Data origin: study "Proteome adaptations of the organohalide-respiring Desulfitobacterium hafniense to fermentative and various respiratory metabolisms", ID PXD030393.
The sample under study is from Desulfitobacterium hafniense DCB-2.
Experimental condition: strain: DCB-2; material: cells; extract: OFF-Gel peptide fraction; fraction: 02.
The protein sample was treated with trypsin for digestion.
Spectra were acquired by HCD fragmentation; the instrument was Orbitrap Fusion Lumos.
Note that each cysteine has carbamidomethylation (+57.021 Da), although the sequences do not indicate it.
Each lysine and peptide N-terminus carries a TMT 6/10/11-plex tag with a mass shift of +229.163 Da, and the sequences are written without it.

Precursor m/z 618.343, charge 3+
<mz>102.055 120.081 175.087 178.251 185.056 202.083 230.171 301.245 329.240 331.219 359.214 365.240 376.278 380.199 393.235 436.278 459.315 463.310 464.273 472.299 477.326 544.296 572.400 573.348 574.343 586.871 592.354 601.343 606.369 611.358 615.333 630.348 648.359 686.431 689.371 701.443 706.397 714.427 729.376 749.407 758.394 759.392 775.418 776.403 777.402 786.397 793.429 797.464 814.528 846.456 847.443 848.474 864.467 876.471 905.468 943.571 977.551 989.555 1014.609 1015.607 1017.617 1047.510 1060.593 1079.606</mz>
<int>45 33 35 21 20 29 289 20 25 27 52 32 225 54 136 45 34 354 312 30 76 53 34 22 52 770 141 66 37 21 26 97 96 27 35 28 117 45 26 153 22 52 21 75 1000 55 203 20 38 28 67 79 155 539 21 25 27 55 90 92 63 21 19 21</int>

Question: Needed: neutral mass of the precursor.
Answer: The calculation (m/z − 1.00728) × 3 returns 1852.007 Da.

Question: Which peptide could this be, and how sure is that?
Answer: YAPSEVIASNESK (0.99)

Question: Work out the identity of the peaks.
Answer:
  102.055 Imm-E
  202.083 SN internal
  230.171 intact tag
  365.240 a1
  376.278 y1
  393.235 b1
  436.278 a2
  463.310 y2
  464.273 b2
  574.343 y3-H2O
  592.354 y3
  630.348 b4-H2O
  648.359 b4
  689.371 y4-NH3
  706.397 y4
  749.407 a5
  759.392 b5-H2O
  775.418 y5-H2O
  776.403 y5-NH3
  777.402 b5
  793.429 y5
  846.456 y6-H2O
  847.443 y6-NH3
  848.474 a6
  864.467 y6
  876.471 b6
  977.551 y7
  989.555 b7
  1060.593 b8